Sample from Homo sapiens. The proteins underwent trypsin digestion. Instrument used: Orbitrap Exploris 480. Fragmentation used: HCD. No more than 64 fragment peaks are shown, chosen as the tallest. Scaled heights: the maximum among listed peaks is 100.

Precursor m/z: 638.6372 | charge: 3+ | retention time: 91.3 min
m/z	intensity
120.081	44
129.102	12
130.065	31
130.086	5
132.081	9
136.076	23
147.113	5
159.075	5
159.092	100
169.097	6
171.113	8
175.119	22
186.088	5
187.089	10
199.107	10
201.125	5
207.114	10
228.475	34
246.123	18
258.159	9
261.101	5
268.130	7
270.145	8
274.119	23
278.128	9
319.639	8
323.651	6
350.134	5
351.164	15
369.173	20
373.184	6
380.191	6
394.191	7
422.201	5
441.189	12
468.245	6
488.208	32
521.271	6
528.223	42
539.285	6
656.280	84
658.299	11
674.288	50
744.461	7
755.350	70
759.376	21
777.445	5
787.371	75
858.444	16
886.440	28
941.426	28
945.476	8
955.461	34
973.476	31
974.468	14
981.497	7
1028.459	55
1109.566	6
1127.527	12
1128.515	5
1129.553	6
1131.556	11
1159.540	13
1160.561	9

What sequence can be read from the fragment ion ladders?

The precursor is at m/z 638.6372, its charge is 3+, and its neutral mass is 1912.890 Da.

Reading from the C-terminal end, the y series starts at water plus a proton (19.018):
y1 175.119: +156.101 = R
y2 278.128: +103.009 = C
y3 441.189: +163.061 = Y
y4 528.223: +87.034 = S
y5 656.280: +128.057 = Q
y6 755.350: +99.070 = V
y7 941.426: +186.076 = W
y8 1028.459: +87.033 = S
y9 1127.527: +99.068 = V
Intact peptide (MH+) less the final y ion: 786.37 = an unread stretch

The b-ion series, read from the N-terminus, with a start of 1.007 (one proton):
b2 258.159: +257.152 = maybe E + K, or R + T; order not shown
b3 373.184: +115.025 = D
b4 488.208: +115.024 = D
b5 674.288: +186.080 = W
b6 787.371: +113.083 = L/I
b7 886.440: +99.069 = V
b8 973.476: +87.036 = S
b9 1159.540: +186.064 = W

Together the steps give [257.152 Da]DDWLVSWVQSYCR, with each open stretch written as its mass. L stands for leucine or isoleucine, which have the same mass.

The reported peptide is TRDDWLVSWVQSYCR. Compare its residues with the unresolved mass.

257.152 = TR (calculated 257.149)
Peptide mass: 1912.889 Da (calculated).

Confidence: very strong
Assignments: 159.09 imm(W), 656.28 y(5), 787.37 b(6), 755.35 y(6), 1028.46 y(8), 674.29 b(5), 528.22 y(4), 955.46 b(8)-H2O, 488.21 b(4), 973.48 b(8), 941.43 y(7), 886.44 b(7), 274.12 int. SW, 136.08 imm(Y), 175.12 y(1), 759.38 a(6), 369.17 y(6)-H2O^2+, 246.12 int. SW-CO, 858.44 a(7), 1159.54 b(9), 1127.53 y(9), 441.19 y(3), 1131.56 a(9), 278.13 y(2), 258.16 b(2), 319.64 y(5)-H2O^2+, 945.48 a(8), 394.19 b(6)^2+, 373.18 b(3), 261.10 y(2)-NH3